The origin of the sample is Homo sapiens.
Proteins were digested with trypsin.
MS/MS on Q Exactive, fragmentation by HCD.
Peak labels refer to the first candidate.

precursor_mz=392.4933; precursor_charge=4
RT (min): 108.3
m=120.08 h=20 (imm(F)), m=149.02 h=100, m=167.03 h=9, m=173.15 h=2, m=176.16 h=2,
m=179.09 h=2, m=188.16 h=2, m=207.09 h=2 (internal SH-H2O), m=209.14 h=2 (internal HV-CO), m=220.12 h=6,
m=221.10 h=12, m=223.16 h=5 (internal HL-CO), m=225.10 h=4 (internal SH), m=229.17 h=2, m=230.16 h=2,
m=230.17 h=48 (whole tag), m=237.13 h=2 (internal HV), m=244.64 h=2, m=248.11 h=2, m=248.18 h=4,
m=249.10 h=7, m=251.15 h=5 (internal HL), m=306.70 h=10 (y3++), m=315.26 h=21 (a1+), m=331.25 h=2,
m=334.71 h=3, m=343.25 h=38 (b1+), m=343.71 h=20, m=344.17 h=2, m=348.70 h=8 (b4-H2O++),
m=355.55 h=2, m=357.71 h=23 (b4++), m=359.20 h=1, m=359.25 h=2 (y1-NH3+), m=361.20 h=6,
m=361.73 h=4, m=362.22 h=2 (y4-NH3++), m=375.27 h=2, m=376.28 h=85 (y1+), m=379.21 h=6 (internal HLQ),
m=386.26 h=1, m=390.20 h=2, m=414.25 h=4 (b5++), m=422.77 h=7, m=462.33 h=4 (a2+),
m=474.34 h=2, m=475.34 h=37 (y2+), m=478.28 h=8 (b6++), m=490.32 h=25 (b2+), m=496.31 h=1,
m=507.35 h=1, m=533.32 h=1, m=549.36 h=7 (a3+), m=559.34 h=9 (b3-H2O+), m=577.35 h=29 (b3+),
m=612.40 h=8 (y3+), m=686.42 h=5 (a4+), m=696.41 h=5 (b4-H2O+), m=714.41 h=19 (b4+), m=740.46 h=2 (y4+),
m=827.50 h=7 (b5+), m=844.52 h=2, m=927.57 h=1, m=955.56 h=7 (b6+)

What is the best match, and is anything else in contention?
[+229.1629]-IFSHLQHVK[+229.1629]
Reliability: confident

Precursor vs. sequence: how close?
Expected m/z 392.4935; deviation -0.4 ppm.

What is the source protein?
Carbonic anhydrase 12 (CA12, O43570), residues 186 to 194.

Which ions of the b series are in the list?
b1, b2, b3, b4, b5 and b6.